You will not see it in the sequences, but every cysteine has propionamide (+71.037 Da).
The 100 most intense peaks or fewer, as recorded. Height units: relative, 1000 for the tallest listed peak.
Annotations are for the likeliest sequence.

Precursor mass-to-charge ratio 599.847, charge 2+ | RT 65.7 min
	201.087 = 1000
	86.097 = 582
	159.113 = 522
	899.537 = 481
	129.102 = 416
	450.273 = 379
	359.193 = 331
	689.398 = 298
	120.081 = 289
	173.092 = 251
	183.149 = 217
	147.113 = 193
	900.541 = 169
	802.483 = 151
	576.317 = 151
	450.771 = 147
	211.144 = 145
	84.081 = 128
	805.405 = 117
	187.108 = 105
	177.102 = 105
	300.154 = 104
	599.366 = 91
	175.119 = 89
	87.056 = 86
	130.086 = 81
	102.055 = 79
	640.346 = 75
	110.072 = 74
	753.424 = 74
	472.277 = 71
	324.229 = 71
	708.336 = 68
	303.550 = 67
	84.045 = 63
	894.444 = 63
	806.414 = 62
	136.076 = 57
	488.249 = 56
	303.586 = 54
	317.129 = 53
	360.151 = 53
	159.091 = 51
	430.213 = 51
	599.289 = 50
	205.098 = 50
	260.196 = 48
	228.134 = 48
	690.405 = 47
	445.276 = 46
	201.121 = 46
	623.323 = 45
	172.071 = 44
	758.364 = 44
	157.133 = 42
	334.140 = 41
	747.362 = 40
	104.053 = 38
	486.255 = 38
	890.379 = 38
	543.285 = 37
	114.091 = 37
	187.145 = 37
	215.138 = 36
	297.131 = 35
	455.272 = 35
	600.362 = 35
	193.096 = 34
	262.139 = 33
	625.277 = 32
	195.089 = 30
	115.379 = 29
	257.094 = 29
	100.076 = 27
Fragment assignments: 147.113 = y1, 260.196 = y2, 445.276 = y4, 576.317 = y5, 689.398 = y6, 802.483 = y7, 899.537 = y8, 450.273 = y8(2+), 201.087 = b2, 300.154 = b3, 129.102 = y1-H2O, 130.086 = y1-NH3, 173.092 = a2, 183.149 = PL-CO internal, 211.144 = PL internal, 317.129 = MNA internal, 324.229 = PLI internal, 430.213 = IMNA internal, 640.346 = PLIMNA internal, 84.045 = immonium E-H2O, 84.081 = immonium K-NH3, 86.097 = immonium L/I, 87.056 = immonium N, 102.055 = immonium E, 104.053 = immonium M, 450.771 = y8(2+) isotope, 690.405 = y6 isotope, 900.541 = y8 isotope
What it could be:
1. AEVPLIMNAIK	99%
Molecular formula: C54H95N13O15S | Theoretical neutral mass: 1197.6791 Da | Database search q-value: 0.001 | Observed mass: 1197.679 Da

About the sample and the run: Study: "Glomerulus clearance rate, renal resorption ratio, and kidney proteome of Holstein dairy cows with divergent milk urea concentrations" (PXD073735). The biological material was derived from Bos taurus. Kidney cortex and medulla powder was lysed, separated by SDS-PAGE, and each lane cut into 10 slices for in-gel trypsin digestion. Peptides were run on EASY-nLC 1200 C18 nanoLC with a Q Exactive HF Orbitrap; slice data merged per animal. The sample: strain: German Holstein; material: kidney cortex and medulla; medium: total mixed ration, 15% crude protein. Cleaved with trypsin. MS/MS acquired on Q Exactive HF.